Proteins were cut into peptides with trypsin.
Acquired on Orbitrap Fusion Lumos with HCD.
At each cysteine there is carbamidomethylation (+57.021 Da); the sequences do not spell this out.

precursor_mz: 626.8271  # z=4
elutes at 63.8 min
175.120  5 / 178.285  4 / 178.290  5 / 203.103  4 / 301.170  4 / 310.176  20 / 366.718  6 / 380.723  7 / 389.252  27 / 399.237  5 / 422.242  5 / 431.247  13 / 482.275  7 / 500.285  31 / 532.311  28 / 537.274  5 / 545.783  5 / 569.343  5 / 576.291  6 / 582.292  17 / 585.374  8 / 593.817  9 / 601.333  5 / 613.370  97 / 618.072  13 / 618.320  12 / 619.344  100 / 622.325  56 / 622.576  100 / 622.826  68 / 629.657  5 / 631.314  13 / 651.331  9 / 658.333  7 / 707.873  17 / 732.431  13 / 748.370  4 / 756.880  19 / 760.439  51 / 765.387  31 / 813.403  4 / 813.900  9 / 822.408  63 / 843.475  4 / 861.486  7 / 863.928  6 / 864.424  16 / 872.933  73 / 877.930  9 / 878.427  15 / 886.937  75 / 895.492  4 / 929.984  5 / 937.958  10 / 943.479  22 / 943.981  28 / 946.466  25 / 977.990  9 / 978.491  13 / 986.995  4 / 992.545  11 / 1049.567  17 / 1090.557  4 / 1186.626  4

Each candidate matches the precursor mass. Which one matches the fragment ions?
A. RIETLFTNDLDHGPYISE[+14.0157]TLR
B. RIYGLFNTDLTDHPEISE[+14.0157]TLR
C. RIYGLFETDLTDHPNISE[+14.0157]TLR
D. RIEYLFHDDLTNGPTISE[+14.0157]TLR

(A)
The b and y ions that match come to 35 for A, 13 for B, 13 for C and 12 for D.

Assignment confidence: probable, 90%
Ions assigned: [(175.12, "y1"), (301.17, "y5-18(2+)"), (310.18, "y5(2+)"), (366.72, "y6(2+)"), (380.72, "b6(2+)"), (389.25, "y3"), (399.24, "b3"), (422.24, "b7-18(2+)"), (431.25, "b7(2+)"), (482.28, "b4-18"), (500.29, "b4"), (532.31, "y4"), (537.27, "b14(3+)"), (545.78, "b9(2+)"), (582.29, "y15(3+)"), (585.37, "a5"), (593.82, "y10(2+)"), (601.33, "y5-18"), (613.37, "b5"), (619.34, "y5"), (622.33, "p-18(4+)"), (622.58, "p-17(4+)"), (622.83, "p-17(4+) 13C"), (631.31, "y16(3+)"), (651.33, "y11(2+)"), (658.33, "b17(3+)"), (707.87, "y12(2+)"), (732.43, "y6"), (748.37, "b13-17(2+)"), (756.88, "b13(2+)"), (760.44, "b6"), (765.39, "y13(2+)"), (813.40, "y14-18(2+)"), (813.90, "y14-17(2+)"), (822.41, "y14(2+)"), (843.48, "b7-18"), (861.49, "b7"), (863.93, "y15-18(2+)"), (864.42, "y15-17(2+)"), (872.93, "y15(2+)"), (877.93, "b15-18(2+)"), (878.43, "b15-17(2+)"), (886.94, "b15(2+)"), (895.49, "y7"), (937.96, "y16-17(2+)"), (943.48, "b16(2+)"), (943.98, "b16(2+) 13C"), (946.47, "y16(2+)"), (977.99, "b17-18(2+)"), (978.49, "b17-17(2+)"), (987.00, "b17(2+)"), (992.55, "y8"), (1049.57, "y9"), (1090.56, "b9"), (1186.63, "y10")]